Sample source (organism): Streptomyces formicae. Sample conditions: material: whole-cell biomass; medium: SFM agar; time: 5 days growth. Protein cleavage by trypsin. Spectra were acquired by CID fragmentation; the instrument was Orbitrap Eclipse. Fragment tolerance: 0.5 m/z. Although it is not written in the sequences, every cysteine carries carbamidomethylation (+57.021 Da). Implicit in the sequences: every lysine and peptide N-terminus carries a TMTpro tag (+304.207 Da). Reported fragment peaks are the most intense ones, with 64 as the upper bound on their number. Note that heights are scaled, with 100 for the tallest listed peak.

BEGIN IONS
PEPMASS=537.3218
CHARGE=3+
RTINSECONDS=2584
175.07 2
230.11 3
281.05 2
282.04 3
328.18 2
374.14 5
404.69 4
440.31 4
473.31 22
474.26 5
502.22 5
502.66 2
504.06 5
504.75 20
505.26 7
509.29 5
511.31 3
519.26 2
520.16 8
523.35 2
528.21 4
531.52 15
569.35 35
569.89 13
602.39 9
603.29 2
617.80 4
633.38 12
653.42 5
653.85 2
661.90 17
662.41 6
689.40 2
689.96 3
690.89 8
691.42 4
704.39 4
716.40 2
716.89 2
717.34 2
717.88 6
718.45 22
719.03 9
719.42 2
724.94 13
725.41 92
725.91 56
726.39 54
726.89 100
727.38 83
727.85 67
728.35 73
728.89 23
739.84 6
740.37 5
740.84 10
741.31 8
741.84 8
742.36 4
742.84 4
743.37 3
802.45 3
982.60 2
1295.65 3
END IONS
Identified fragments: y1 at 175.07, y4 at 473.31, y5 at 602.39, y7 at 802.45, y8++ at 617.80, b3++ at 440.31, b4++ at 504.75, b5++ at 569.35, b6++ at 633.38, b7++ at 661.90, b8++ at 718.45, y3-NH3 at 328.18, p-H2O+++ at 531.52, y4 isotope at 474.26, y5 isotope at 603.29
Peptide call: AKAEEQGLR (good)
Modified residues: only the fixed ones
Elemental formula: C57[13C]14H122N16[15N]4O21
Mass error: -0.5 ppm
Bond coverage: 8 of 8
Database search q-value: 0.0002
Protein: Ketol-acid reductoisomerase (NADP(+)) (ilvC, A0ABY3WLM2)
Location: 55-63
Order not shown by the fragments: none